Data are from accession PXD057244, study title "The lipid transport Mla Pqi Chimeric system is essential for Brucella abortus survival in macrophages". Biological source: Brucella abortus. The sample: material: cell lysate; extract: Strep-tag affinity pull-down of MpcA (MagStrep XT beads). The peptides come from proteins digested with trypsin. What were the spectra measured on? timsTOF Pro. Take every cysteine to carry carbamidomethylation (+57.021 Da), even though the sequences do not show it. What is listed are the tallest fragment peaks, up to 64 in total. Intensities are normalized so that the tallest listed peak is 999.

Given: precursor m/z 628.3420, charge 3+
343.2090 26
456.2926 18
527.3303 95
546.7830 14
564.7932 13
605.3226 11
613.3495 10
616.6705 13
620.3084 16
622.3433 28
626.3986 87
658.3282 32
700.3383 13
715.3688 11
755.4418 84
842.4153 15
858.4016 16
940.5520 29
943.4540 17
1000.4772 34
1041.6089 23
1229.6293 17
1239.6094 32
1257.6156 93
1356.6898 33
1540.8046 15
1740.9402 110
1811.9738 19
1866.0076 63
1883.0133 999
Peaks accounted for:
1883.0133  p
1740.9402  y17
527.3303  y5
1257.6156  b13
626.3986  y6
755.4418  y7
1000.4772  b11
1356.6898  b14
658.3282  b7
1239.6094  b13-H2O
940.5520  y9
622.3433  p-H2O+++
343.2090  y3
1041.6089  y10
1811.9738  y18
456.2926  y4
943.4540  b10
1229.6293  a13
620.3084  b13-H2O++
842.4153  b9
1540.8046  b16
564.7932  b12++
613.3495  y12++
Best hit: AASTGRNPSTGKEVAIPAR - near certain, 99%
Modified residues: none
Formula: C78H135N27O27
Calculated monoisotopic mass: 1882.0021 Da
Explained intensity: 93%
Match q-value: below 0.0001
Source protein: DNA-binding protein HU (BruAb1_1111, Q57D32)
Observed mass: 1882.004 Da
Order not fixed by the main ion series: S3-N7, P8-S9, P17-R19